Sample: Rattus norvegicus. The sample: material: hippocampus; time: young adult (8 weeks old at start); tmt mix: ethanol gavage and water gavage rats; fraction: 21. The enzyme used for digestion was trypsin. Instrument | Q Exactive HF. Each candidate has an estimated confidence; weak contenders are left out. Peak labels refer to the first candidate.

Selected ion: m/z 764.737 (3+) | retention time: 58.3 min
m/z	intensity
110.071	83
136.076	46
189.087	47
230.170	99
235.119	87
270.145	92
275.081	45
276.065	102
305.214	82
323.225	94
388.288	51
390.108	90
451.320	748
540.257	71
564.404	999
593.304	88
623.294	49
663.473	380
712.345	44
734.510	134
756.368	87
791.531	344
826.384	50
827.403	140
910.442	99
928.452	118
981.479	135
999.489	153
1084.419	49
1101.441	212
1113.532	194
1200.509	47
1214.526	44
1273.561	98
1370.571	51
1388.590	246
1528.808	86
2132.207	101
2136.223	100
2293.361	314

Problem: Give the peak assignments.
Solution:
- y1 +K(+304.21), 451.320
- y2 +L, 564.404
- y3 +V, 663.473
- y4 +A, 734.510
- y5 +G, 791.531
- b2 +ST, 189.087
- b6, 593.304
- b7 +Y, 756.368
- b8 +A, 827.403
- b9 +T, 928.452
- b10 +A, 999.489
- b11 +N, 1113.532
- b12 +C(+57.02), 1273.561
- b13 +D, 1388.590
- b3-H2O, 270.145
- b9-H2O, 910.442
- b10-H2O, 981.479
- b13-H2O, 1370.571
- internal-PH, 235.119
- internal-NC(+57.02), 275.081
- internal-C(+57.02)D, 276.065
- internal-NC(+57.02)D, 390.108
- internal-PHAYA, 540.257
- imm. H, 110.071
- imm. Y, 136.076
- cleaved tag, 305.214

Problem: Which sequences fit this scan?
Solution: STVPHAYATANC(+57.02)DLGAVLK(+304.21)
ID confidence: 99%

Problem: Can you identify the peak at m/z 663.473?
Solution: The identity of the m/z 663.473 peak is y3: the last 3 residues (VLK), charge 1+.

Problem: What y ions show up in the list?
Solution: y1, y2, y3, y4 and y5.

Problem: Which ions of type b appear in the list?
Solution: b2, b6, b7, b8, b9, b10, b11, b12 and b13.

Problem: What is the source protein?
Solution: Ac1164 (Pdhx, Q7TQ85), residues 283 to 301 (shared; other genes: 1).